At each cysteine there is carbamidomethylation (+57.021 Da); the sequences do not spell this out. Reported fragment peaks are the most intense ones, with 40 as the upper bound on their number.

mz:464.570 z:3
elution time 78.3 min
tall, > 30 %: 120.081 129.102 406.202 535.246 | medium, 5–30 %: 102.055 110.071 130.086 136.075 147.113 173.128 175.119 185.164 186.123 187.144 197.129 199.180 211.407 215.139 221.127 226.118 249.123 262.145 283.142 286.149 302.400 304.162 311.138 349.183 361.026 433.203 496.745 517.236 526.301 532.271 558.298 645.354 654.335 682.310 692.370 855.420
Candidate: GKFYLTFEGSSR
How sure: 0.99
Modified residues: none; Molecular formula: C64H94N16O19; Monoisotopic mass: 1390.6881 Da; Intensity explained: 60%; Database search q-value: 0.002; Precursor neutral mass: 1390.688 Da; Order taken from the database: G1-K2, F3-T6
What each peak is: {"102.06": "immonium E", "120.08": "immonium F", "136.08": "immonium Y", "175.12": "y1", "186.12": "b2", "187.14": "int LT-28", "197.13": "int LT-18", "215.14": "int LT", "221.13": "int TF-28", "249.12": "int TF", "283.14": "int FY-28", "311.14": "int FY", "349.18": "y3", "406.20": "y4", "517.24": "y5-18", "535.25": "y5", "682.31": "y6", "692.37": "b6-18"}

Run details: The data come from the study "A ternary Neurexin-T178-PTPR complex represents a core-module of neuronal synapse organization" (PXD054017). Species in the dataset: Mus musculus and Rattus norvegicus. Proteolytic enzyme: trypsin. The method of fragmentation was HCD.